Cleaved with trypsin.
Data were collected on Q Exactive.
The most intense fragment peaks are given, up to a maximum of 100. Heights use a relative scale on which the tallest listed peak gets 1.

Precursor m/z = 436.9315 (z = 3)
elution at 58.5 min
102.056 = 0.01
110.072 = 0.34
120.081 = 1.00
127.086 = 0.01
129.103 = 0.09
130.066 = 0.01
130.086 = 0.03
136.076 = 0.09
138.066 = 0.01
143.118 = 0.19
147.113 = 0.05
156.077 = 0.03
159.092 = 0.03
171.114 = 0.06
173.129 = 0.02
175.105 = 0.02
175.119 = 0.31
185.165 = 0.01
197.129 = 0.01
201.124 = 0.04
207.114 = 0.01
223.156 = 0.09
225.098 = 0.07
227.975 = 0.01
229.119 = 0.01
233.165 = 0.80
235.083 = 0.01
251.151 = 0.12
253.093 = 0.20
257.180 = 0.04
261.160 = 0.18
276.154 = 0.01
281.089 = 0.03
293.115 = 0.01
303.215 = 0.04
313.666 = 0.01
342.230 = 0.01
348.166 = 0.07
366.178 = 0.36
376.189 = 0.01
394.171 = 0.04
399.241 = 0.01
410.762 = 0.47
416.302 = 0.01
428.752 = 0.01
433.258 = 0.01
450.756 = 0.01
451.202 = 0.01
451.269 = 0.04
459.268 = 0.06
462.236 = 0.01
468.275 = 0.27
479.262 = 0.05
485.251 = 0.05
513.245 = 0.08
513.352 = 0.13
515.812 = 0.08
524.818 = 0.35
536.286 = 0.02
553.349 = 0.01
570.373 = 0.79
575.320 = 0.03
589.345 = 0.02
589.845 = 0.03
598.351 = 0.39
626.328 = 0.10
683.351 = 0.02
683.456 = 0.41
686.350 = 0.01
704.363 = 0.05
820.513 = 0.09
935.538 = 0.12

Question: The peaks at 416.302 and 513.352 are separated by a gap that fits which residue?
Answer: That is a gap of 97.050, so it matches proline (P) (residue mass 97.053).

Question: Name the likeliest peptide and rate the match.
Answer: LFIDHLGPIKR, probability 99%

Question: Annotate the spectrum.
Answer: 110.072 -> imm H, 120.081 -> imm F, 143.118 -> LG-CO internal, 171.114 -> LG internal, 175.119 -> y1, 201.124 -> ID-CO internal, 223.156 -> HL-CO internal, 225.098 -> DH-CO internal, 229.119 -> ID internal, 233.165 -> a2, 251.151 -> HL internal, 253.093 -> DH internal, 257.180 -> y4^2+, 261.160 -> b2, 303.215 -> y2, 313.666 -> b5^2+, 342.230 -> y6^2+, 366.178 -> IDH internal, 376.189 -> FID internal, 410.762 -> y7^2+, 416.302 -> y3, 459.268 -> y8-H2O^2+, 468.275 -> y8^2+, 479.262 -> IDHL internal, 513.245 -> FIDH internal, 513.352 -> y4, 515.812 -> y9-H2O^2+, 524.818 -> y9^2+, 553.349 -> y5-NH3, 570.373 -> y5, 589.345 -> y10-H2O^2+, 589.845 -> y10-NH3^2+, 598.351 -> y10^2+, 626.328 -> b5, 683.456 -> y6, 820.513 -> y7, 935.538 -> y8

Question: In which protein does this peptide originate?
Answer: Peptide deformylase (def, A1AZR5), residues 146 to 156.

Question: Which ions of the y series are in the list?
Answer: y1, y2, y3, y4, y5, y6, y7, y8, y9 and y10.